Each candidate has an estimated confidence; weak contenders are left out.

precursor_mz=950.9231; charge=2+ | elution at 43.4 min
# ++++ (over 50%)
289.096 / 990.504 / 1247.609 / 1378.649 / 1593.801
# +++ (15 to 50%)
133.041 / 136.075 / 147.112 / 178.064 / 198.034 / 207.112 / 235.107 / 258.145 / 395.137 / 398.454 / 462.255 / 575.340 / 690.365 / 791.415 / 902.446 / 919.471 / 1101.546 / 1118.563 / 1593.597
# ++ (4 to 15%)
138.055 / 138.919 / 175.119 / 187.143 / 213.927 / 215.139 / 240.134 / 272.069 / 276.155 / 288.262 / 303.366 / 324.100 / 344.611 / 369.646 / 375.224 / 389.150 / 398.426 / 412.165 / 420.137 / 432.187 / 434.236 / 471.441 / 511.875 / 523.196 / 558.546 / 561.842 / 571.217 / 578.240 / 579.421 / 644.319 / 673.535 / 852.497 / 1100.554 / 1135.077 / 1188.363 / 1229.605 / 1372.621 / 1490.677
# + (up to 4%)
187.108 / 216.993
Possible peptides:
1. AYC(+57.02)QMEQAQTDLSVEK	near certain, 99%
Modified residues: carbamidomethylation on C3 | Mass error: -1.4 ppm | Intensity explained: 65% | Residues the ladder does not order: A1-Y2
Explained peaks: Imm-C(cam) = 133.041, Imm-Y = 136.075, y1 = 147.112, internal-SV = 187.108, a2 = 207.112, b2 = 235.107, y2-H2O = 258.145, y2 = 276.155, internal-C(+57.02)Q = 289.096, internal-YC(+57.02) = 324.100, y3 = 375.224, internal-QME = 389.150, b3 = 395.137, internal-C(+57.02)QM = 420.137, y4 = 462.255, b4 = 523.196, y5 = 575.340, y6 = 690.365, y7 = 791.415, y8-NH3 = 902.446, y8 = 919.471, y9 = 990.504, y10-H2O = 1100.554, y10-NH3 = 1101.546, y10 = 1118.563, y11-H2O = 1229.605, y11 = 1247.609, y12 = 1378.649

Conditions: The material is from Schistosoma mansoni. Sample details: material: esophageal fragment of adult worm; time: adult, 45 days after mouse infection. Protease for the digest: trypsin. Note that the instrument was Q Exactive HF.